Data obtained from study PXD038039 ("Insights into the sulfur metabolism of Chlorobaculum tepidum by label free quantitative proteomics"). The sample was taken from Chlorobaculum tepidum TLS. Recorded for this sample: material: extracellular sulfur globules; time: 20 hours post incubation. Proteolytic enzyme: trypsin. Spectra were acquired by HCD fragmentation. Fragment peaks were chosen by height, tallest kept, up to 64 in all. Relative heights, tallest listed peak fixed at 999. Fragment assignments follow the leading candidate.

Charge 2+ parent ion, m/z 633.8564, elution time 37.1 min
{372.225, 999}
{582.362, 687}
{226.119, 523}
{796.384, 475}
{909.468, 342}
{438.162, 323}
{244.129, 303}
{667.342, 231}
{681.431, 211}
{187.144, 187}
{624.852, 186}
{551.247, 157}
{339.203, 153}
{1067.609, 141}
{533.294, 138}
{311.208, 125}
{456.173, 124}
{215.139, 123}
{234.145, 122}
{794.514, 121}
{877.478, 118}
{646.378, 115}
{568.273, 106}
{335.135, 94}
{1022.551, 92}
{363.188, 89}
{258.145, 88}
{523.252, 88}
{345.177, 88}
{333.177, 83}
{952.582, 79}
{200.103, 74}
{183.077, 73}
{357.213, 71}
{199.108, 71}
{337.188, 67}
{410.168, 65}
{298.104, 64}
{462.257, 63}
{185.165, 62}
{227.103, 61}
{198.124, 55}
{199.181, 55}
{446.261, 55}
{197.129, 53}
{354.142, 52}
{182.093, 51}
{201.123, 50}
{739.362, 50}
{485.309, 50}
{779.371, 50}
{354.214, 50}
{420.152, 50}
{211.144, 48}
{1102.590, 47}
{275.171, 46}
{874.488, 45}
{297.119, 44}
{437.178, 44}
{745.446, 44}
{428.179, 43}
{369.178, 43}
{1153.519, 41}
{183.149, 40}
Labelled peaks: 275.171 y2 +QK, 372.225 y3 +P, 485.309 y4 +L, 582.362 y5 +P, 681.431 y6 +V, 794.514 y7 +L, 952.582 y9 +GT, 1067.609 y10 +D, 200.103 b2 +QA, 258.145 y2-NH3, 354.214 y3-H2O, 182.093 b2-H2O, 183.077 b2-NH3, 297.119 b3-H2O, 298.104 b3-NH3, 354.142 b4-H2O, 456.173 b5-NH3, 568.273 b6-H2O, 667.342 b7-H2O, 877.478 b9-H2O, 1102.590 b11-H2O, 624.852 precursor-H2O^2, 183.149 internal-PL-CO, 187.144 internal-TL-CO, 197.129 internal-VP, 198.124 internal-PQ-CO, 211.144 internal-PL, 215.139 internal-TL, 226.119 internal-PQ, 339.203 internal-LPQ
Peptide call: QADGTLVPLPQK
Certainty: very strong, 99%
Not ruled out: none close
Formula: C56H95N15O18
Theoretical neutral mass: 1265.6980 Da
Error: +0.2 ppm
Bond coverage: 8 of 11
Protein match: Alanine--tRNA ligase (alaS, Q8KG04)
Residues: 209-220
Observed mass: 1265.698 Da
Stretches of unproven order: Q1-A2, G4-T5, Q11-K12